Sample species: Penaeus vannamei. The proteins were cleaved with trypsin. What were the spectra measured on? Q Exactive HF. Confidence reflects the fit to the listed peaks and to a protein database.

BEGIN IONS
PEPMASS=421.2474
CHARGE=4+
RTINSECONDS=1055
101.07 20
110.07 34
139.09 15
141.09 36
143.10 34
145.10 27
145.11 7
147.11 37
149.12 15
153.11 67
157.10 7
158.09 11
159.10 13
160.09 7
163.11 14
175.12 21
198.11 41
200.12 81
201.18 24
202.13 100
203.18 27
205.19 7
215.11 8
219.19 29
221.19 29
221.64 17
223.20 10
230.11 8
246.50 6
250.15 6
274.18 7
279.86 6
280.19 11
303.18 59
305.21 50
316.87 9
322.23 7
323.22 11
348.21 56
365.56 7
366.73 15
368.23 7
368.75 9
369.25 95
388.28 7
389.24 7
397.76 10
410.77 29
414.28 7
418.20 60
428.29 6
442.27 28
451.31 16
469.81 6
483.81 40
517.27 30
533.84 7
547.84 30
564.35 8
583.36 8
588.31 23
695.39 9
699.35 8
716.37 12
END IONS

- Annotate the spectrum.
  101.07 imm Q
158.09 y1-NH3
175.12 y1
215.11 y2-NH3
303.18 y3
369.25 b1^2
410.77 b2-H2O^2
418.20 y4
483.81 b3^2
517.27 y5
547.84 b4^2
583.36 b5^2
588.31 y6
699.35 y7-NH3
716.37 y7

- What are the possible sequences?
  (+304.21)-K(+304.21)TQQAVDAGR (99%)

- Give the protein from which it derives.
  Carboxypeptidase (C7M84_002022, A0A423TS39), residues 125 to 134.

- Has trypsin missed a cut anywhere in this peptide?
  1 left uncut: after K1.

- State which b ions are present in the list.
  b1, b3, b4 and b5.